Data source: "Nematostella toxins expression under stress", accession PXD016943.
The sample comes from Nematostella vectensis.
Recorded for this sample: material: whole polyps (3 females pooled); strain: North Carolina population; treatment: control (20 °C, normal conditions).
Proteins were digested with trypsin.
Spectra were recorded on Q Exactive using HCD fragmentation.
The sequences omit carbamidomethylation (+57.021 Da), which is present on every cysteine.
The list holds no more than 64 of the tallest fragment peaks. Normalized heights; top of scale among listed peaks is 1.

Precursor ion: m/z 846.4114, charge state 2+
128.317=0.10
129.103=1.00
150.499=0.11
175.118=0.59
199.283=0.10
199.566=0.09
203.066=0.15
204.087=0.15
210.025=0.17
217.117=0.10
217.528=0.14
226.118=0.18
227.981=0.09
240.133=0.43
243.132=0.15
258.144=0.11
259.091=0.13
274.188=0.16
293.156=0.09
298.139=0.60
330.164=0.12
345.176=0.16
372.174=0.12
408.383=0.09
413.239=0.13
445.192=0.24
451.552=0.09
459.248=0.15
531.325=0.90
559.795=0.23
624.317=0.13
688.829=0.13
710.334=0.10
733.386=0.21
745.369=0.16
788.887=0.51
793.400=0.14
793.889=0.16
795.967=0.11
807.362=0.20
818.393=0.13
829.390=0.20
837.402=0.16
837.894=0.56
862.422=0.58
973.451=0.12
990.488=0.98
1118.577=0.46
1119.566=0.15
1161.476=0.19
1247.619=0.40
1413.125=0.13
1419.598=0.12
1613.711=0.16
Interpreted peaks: 175.118: y1 +R | 274.188: y2 +V | 531.325: y5 +GTV | 733.386: y7 +SD | 862.422: y8 +E | 990.488: y9 +Q | 1118.577: y10 +K | 559.795: y10^2 | 1247.619: y11 +E | 624.317: y11^2 | 688.829: y12^2 +E | 745.369: y13^2 +L | 788.887: y14^2 +S | 203.066: b2 +DS | 445.192: b4 +LE | 1161.476: b10 | 973.451: y9-NH3 | 298.139: b3-H2O | 837.402: precursor-H2O^2 | 837.894: precursor-NH3^2 | 240.133: internal-EK-H2O | 243.132: internal-LE | 258.144: internal-EK | 259.091: internal-EE | 330.164: internal-SLE | 372.174: internal-LEE
Possible peptides:
1. DSLEEKQESDGTVVR | 0.99
Chemical formula: C68H114N20O30
Explained intensity: 65%
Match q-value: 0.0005
From protein: Tropomyosin (NEMVEDRAFT_v1g109978, A7S9G3)
Position in protein: 72-86
Species: Nematostella vectensis
Termini: one end was not made by the enzyme